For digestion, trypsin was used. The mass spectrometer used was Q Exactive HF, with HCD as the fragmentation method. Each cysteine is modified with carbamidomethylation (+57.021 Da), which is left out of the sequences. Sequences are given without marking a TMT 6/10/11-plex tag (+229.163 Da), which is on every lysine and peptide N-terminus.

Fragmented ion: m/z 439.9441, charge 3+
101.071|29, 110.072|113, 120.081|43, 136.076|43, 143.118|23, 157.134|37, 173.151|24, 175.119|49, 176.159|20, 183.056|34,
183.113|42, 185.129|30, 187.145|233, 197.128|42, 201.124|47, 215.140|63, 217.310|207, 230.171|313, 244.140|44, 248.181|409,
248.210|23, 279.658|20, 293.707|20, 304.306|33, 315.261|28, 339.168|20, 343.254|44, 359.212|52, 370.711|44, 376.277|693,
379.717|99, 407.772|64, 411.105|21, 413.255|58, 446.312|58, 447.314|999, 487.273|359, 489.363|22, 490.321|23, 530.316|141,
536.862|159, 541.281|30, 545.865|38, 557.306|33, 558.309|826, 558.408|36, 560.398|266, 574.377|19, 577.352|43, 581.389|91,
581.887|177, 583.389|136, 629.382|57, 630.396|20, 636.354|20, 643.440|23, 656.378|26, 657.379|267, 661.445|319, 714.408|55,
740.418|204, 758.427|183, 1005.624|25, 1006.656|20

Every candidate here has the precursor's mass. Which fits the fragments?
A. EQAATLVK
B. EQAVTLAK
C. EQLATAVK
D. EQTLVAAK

B - EQAVTLAK. Matches among the b and y ions: 4 for A, 9 for B, 3 for C and 4 for D.

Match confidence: secure
Fragment ions:
- 376.277: y1
- 447.314: y2
- 560.398: y3
- 661.445: y4
- 359.212: b1
- 487.273: b2
- 558.309: b3
- 657.379: b4
- 758.427: b5
- 643.440: y4-H2O
- 541.281: b3-NH3
- 740.418: b5-H2O
- 530.316: a3
- 629.382: a4
- 157.134: internal LA-CO
- 183.113: internal VT-H2O
- 185.129: internal LA
- 187.145: internal TL-CO
- 197.128: internal TL-H2O
- 201.124: internal VT
- 215.140: internal TL
- 101.071: imm. Q
- 230.171: whole tag